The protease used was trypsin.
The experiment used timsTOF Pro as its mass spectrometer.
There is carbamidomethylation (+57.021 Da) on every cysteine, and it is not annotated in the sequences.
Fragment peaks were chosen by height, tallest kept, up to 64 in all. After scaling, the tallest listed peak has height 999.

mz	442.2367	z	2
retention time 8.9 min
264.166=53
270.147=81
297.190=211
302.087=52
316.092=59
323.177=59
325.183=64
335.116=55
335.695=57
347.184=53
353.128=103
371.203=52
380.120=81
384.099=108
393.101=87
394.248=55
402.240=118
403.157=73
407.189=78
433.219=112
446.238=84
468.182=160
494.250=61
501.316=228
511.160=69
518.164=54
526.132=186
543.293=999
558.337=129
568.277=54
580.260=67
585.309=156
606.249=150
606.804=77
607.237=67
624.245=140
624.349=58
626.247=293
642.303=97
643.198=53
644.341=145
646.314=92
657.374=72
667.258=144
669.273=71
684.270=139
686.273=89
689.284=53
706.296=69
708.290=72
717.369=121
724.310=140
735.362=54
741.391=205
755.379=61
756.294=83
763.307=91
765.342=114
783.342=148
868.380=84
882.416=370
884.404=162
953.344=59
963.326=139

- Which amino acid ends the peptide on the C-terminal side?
  Methionine [M].

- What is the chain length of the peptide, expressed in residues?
  A total of 9 residues.

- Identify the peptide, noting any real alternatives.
  AAPTPAKPM
Confidence: firm
Runners-up: none in contention

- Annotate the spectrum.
  446.24 y4 | 543.29 y5 | 644.34 y6 | 741.39 y7 | 371.20 y7++ | 297.19 int. PAK

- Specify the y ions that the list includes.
  y4, y5, y6 and y7.

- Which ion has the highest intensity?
  The signal at m/z 543.293 is annotated y5: the last 5 residues (PAKPM), charge 1+.